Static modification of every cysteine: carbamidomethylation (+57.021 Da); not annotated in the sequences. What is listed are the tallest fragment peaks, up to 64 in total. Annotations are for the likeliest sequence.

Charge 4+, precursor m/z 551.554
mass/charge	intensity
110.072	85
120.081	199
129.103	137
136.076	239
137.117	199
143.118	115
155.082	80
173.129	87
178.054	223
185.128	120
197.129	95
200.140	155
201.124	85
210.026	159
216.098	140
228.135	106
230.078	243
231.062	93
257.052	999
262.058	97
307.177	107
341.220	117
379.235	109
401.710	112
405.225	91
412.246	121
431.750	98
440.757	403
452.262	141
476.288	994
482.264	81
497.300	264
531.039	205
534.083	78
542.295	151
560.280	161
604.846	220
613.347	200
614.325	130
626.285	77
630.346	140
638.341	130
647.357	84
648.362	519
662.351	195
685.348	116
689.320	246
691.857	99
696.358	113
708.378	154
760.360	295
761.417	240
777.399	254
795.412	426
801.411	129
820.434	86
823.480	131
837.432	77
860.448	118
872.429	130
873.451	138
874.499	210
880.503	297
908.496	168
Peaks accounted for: 185.128 -> y(1) +R(+10.01), 379.235 -> y(3) +PP, 476.288 -> y(4) +P, 613.347 -> y(5) +H, 307.177 -> y(5)++, 823.480 -> y(7) +PI, 412.246 -> y(7)++, 880.503 -> y(8) +G, 440.757 -> y(8)++, 497.300 -> y(9)++ +L, 604.846 -> y(11)++ +SQ, 648.362 -> y(12)++ +S, 708.378 -> b(7), 795.412 -> b(8) +S, 908.496 -> b(9) +I, 662.351 -> b(13)++, 777.399 -> b(8)-H2O, 405.225 -> int GPIH, 110.072 -> immonium H
Sequence: K(+8.01)LASQGDSISSQLGPIHPPPR(+10.01) [firm]
Calculated mass: 2202.1876 Da
Cleavages seen: 11 of 20
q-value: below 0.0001
Protein match: Far upstream element-binding protein 2 (KHSRP, Q92945)
Species: Homo sapiens
Observed mass: 2202.187 Da
Stretches of unproven order: K1-D7, S11-Q12, P15-I16

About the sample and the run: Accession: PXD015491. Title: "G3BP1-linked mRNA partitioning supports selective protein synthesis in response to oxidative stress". Source species: Homo sapiens. Recorded for this sample: strain: PC-3; material: cells; extract: streptavidin pull-down of APEX-biotinylated proteins; silac mix: light empty-vector APEX control and heavy APEX-G3BP1. enzyme=trypsin. Spectra were acquired by HCD fragmentation; the instrument was Orbitrap Fusion Lumos.